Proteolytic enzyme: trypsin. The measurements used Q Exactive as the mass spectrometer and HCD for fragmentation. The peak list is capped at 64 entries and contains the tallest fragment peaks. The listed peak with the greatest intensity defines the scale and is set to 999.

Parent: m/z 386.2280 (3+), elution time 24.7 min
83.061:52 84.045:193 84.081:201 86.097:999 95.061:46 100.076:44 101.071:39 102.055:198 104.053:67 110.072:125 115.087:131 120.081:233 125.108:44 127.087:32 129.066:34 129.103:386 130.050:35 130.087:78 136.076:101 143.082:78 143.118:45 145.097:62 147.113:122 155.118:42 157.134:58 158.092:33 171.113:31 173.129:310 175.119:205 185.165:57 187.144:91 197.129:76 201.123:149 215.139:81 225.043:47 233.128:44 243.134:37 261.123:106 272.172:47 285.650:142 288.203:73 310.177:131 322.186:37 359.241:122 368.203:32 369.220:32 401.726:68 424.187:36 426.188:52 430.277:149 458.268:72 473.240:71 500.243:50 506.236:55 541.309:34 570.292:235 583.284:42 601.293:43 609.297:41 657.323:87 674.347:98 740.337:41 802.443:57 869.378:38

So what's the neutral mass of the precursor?
A neutral mass of 1155.662 Da follows from (m/z − 1.00728) × 3.

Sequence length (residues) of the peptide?
Peptide length = 10 residues.

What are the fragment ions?
Imm-E-H2O at 84.045, Imm-K-NH3 at 84.081, Imm-L/I at 86.097, Imm-Q at 101.071, Imm-E at 102.055, a2 at 115.087, b2 at 143.082, y1-NH3 at 158.092, y1 at 175.119, y6^2 at 401.726, y7^2 at 458.268, y5-NH3 at 657.323, y5 at 674.347, y6 at 802.443

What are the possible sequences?
AAVLKEQLER, probability 99%
Likely also present: LRDDTEAAIR, 3+, precursor 387.21. Ions: y2 at 288.203, y3 at 359.241, y4 at 430.277, b4 at 500.243, b5 at 601.293